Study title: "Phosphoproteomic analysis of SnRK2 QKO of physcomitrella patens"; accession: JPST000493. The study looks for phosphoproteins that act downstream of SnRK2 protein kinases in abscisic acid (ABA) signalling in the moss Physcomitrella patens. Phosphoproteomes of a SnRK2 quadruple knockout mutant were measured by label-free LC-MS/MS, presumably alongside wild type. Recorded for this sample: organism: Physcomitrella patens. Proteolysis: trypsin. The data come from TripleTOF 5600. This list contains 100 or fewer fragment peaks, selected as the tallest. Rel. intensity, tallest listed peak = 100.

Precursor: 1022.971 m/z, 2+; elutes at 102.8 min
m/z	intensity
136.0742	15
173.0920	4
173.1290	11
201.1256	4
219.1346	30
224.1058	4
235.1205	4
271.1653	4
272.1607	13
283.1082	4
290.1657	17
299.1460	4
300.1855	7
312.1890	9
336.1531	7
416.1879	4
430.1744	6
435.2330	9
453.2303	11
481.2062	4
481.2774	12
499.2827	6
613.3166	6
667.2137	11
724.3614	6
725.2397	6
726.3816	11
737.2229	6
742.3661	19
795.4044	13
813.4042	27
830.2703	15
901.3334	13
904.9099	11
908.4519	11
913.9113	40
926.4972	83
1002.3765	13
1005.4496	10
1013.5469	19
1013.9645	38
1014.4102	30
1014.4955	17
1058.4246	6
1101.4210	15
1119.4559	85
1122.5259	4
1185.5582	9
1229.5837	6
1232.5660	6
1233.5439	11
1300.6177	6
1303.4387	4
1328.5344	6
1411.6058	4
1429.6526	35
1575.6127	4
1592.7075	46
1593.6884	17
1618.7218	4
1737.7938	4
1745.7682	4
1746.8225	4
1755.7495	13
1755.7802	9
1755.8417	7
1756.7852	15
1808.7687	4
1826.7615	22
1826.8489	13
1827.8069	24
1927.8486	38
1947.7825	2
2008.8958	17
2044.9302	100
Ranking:
1. SIVGAAQDAISGDDEYYATV: near certain
PTMs: none
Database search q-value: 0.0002
Observed mass: 2043.927 Da
Order taken from the database: S1-I2, G4-A6, Q7-D8, S11-D13
Peak identities: prec (2044.9302), y10 (1119.4559), b10 (926.4972), b16 (1592.7075), prec-H2O++ (1013.9645), b19 (1927.8486), b15 (1429.6526), y2 (219.1346), y9-H2O (1014.4102), b9 (813.4042), y18-NH3 (1827.8069), b8 (742.3661), y3 (290.1657), Y immonium (136.0742), y10-H2O (1101.4210), b17 isotope (1756.7852), y3-H2O (272.1607), b9-H2O (795.4044), b6-H2O (481.2774), a2 (173.1290), y4 (453.2303), b13 (1185.5582), b17 (1755.7802), int(YAT) (336.1531), b6 (499.2827), b8-H2O (724.3614), b14 (1300.6177), int(AT) (173.0920), b2 (201.1256), b15-H2O (1411.6058), b17-H2O (1737.7938), y17 (1745.7682), b18-H2O (1808.7687)